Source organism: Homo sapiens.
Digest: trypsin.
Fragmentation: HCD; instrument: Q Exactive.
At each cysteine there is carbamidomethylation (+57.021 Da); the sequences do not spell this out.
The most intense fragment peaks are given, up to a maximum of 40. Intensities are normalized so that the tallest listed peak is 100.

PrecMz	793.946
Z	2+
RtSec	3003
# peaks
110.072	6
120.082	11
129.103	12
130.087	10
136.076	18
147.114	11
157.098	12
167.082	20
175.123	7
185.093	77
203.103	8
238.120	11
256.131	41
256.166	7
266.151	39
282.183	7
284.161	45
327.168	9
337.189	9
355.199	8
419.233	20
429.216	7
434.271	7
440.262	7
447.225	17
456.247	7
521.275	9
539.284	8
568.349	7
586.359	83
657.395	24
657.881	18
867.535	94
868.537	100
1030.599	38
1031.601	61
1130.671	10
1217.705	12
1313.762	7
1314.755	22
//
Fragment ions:
y1 +K 147.114
y6 586.359
y7 +A 657.395
y9 +PL 867.535
y9++ 434.271
y10 +Y 1030.599
y13 +PSV 1313.762
b2 +TT 203.103
y1-H2O 129.103
y1-NH3 130.087
y6-H2O 568.349
b2-H2O 185.093
b3-H2O 256.131
b6-H2O 539.284
int(PSV-H2O) 266.151
int(PLA) 282.183
int(PSV) 284.161
int(APGT) 327.168
int(APSV) 355.199
int(PSVY) 447.225
Imm-Y 136.076
y9 isotope 868.537
Putative peptide: TTAPSVYPLAPGTALK
Confidence: good, 90%
Runners-up: none close
Chemical formula: C73H119N17O22 | Matched intensity: 72% | Backbone bonds with an ion: 7 of 15 | Measured neutral mass: 1585.877 Da | Termini: one end was not made by the enzyme | Order not shown by the fragments: P4-V6, P8-L9, P11-L15